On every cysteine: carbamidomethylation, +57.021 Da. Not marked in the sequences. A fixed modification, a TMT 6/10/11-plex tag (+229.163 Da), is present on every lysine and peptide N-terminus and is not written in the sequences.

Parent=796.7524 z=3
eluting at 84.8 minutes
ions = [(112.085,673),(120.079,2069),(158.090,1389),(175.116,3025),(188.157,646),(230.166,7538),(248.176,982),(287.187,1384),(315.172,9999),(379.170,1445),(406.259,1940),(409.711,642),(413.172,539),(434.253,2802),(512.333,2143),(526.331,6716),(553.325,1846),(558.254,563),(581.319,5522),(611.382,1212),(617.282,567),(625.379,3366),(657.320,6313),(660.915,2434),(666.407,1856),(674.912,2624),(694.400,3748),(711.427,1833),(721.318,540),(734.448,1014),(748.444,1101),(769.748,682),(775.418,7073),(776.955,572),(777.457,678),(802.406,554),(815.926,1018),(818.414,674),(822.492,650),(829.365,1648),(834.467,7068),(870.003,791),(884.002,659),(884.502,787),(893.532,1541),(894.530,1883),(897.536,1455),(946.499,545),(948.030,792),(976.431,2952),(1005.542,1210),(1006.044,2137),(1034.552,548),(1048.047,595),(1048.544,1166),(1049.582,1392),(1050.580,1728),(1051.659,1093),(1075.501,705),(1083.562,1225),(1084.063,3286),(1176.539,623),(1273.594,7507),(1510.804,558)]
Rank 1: GFFIKPTVFGDVQDGM(ox)R [secure, 99%]
Molecular formula: C104[13C]8H172N24[15N]2O29S
Calculated monoisotopic mass: 2387.2713 Da
Explained intensity: 76%
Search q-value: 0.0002
Annotation: 315.172 y3-CH4SO | 230.166 cleaved tag | 1273.594 y12-CH4SO | 775.418 precursor-CH4SO 3+ | 834.467 b11 2+ | 526.331 b5 2+ | 657.320 y6-CH4SO | 581.319 b3 | 694.400 b4 | 625.379 b7 2+ | 175.116 y1 | 976.431 y9-CH4SO | 434.253 b2 | 674.912 b8 2+ | 1006.044 b14 2+ iso1 | 120.079 Imm-F | 406.259 a2 | 666.407 a4 | 553.325 a3 | 829.365 y8-CH4SO | 379.170 y3 | 158.090 y1-NH3 | 287.187 b1 | 1005.542 b14 2+ | 748.444 b9 2+ | 1051.659 b5 | 948.030 b13 2+ | 884.502 b12 2+ iso1 | 1075.501 y10-CH4SO | 777.457 b10 2+ iso1 | 112.085 Imm-R-NH3 | 884.002 b12 2+ | 1176.539 y11-CH4SO | 776.955 b10 2+ | 617.282 int(PTVFGD) | 558.254 y5-CH4SO | 721.318 y6

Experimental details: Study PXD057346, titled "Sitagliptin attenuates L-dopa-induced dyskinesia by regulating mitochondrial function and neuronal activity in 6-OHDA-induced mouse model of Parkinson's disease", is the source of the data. Taxon: Mus musculus. Sample details: run type: fraction series; material: striatum; mixed conditions: vehicle + L-dopa and sitagliptin + L-dopa; fraction: fraction 05. The protein sample was treated with trypsin for digestion. The mass spectrometer used was Orbitrap Exploris 240, with HCD as the fragmentation method.